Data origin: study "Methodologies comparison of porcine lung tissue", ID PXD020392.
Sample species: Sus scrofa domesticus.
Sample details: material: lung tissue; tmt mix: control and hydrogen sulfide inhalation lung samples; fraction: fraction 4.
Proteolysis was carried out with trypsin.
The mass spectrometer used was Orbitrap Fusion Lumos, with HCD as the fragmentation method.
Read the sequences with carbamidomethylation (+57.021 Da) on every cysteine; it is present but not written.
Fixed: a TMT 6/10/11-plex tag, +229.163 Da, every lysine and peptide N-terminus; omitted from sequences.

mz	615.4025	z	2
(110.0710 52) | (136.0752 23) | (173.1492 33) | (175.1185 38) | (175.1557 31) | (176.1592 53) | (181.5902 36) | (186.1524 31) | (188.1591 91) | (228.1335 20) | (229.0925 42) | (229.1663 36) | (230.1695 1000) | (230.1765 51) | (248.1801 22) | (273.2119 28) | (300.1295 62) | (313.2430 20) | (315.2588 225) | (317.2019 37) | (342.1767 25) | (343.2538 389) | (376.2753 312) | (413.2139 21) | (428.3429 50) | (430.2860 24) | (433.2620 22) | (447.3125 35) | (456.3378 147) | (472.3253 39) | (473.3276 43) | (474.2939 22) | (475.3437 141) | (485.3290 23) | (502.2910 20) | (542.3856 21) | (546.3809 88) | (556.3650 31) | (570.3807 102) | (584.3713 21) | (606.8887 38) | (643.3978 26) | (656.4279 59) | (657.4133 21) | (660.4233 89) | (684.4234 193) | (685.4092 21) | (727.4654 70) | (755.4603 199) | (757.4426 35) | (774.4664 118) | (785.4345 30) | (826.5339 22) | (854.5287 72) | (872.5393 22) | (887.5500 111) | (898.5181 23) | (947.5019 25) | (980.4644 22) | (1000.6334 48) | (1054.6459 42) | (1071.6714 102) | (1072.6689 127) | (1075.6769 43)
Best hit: LINNAVK
Probability correct: 99%
Molecular formula: C50[13C]8H102N12[15N]2O14
Backbone bonds with an ion: 6 of 6
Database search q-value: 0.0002
Observed mass: 1228.790 Da
Order not fixed by the main ion series: none
Ions assigned:
internal-IN: 228.1335
internal-NN: 229.0925
tag ion: 230.1695
internal-NNA: 300.1295
a1: 315.2588
internal-INN: 342.1767
b1: 343.2538
y1: 376.2753
internal-INNA: 413.2139
a2: 428.3429
b2: 456.3378
y2: 475.3437
a3: 542.3856
y3: 546.3809
b3: 570.3807
p-NH3++: 606.8887
y4-NH3: 643.3978
a4: 656.4279
y4: 660.4233
b4: 684.4234
a5: 727.4654
b5: 755.4603
y5-NH3: 757.4426
y5: 774.4664
a6: 826.5339
b6: 854.5287
y6: 887.5500